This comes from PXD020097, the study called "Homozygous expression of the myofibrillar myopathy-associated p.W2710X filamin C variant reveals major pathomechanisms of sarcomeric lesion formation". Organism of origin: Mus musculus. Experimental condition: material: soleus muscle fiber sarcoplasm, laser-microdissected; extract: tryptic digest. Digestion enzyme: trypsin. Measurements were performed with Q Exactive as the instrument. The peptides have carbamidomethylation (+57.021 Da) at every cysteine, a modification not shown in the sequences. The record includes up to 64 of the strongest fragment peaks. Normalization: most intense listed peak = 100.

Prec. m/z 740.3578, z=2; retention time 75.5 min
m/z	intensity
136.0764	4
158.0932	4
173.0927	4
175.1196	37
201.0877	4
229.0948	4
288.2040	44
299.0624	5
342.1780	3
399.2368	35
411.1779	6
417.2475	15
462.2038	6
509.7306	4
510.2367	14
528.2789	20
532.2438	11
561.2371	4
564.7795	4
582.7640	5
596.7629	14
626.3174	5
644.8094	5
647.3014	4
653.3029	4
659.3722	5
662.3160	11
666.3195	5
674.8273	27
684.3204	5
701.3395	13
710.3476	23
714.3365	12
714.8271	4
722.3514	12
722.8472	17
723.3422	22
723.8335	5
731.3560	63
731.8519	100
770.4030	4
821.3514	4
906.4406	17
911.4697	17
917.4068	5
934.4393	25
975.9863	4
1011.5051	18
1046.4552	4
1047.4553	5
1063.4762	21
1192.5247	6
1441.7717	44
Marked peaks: {"175.1196": "y1 +R", "288.2040": "y2 +L", "417.2475": "y3 +E", "659.3722": "y5 +LE", "626.3174": "y10 2+", "229.0948": "b2 +NN", "342.1780": "b3 +L", "821.3514": "b7", "934.4393": "b8 +L", "1063.4762": "b9 +E", "1192.5247": "b10 +E", "158.0932": "y1-NH3", "399.2368": "y3-H2O", "528.2789": "y4-H2O", "674.8273": "y11-NH3 2+", "917.4068": "b8-NH3", "1046.4552": "b9-NH3", "906.4406": "a8", "731.3560": "p-H2O 2+", "731.8519": "p-NH3 2+"}
Matches:
1. NNLLQAELEELR with a calcium ion in place of two protons (+37.947 Da) (unlocalised) [highly likely, 90%]
Measured neutral mass: 1478.701 Da